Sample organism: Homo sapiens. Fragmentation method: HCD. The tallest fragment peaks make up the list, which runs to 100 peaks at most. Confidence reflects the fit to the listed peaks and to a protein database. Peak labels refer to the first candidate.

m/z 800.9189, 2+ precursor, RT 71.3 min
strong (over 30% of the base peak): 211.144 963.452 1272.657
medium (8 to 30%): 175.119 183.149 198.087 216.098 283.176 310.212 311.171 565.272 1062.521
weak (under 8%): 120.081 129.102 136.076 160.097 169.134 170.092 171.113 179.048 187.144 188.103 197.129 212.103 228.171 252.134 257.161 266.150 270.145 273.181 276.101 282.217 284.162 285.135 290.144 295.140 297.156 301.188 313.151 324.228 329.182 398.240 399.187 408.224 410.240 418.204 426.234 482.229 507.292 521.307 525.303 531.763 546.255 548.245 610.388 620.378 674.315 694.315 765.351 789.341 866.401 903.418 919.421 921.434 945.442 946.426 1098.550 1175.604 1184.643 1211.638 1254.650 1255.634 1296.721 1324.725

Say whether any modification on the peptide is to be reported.
Nope.

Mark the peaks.
120.081 is F immonium, 169.134 is int VP-CO, 175.119 is y1, 183.149 is int IP-CO, 188.103 is a3, 197.129 is int VP, 198.087 is b3-H2O, 211.144 is int IP, 216.098 is b3, 252.134 is int PTA-H2O, 270.145 is int PTA, 290.144 is y2, 301.188 is a4, 310.212 is int PIV, 311.171 is b4-H2O, 324.228 is int IPI, 329.182 is b4, 398.240 is a5, 399.187 is int PTAE, 408.224 is b5-H2O, 418.204 is y3, 426.234 is b5, 482.229 is y8++, 521.307 is b6-H2O, 531.763 is y9++, 546.255 is int PTAEF, 548.245 is y4-NH3, 565.272 is y4, 620.378 is b7-H2O, 674.315 is int PTAEFQ, 694.315 is y5, 765.351 is y6, 866.401 is y7, 945.442 is y8-H2O, 946.426 is y8-NH3, 963.452 is y8, 1062.521 is y9, 1175.604 is y10, 1254.650 is y11-H2O, 1255.634 is y11-NH3, 1272.657 is y11

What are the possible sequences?
GGTIPIVPTAEFQDR (very high)

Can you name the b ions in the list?
b3, b4 and b5.

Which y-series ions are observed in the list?
y1, y2, y3, y4, y5, y6, y7, y8, y9, y10 and y11.

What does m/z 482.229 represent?
m/z: 482.229 | Ion: y8++ | Description: the last 8 residues (PTAEFQDR), charge 2+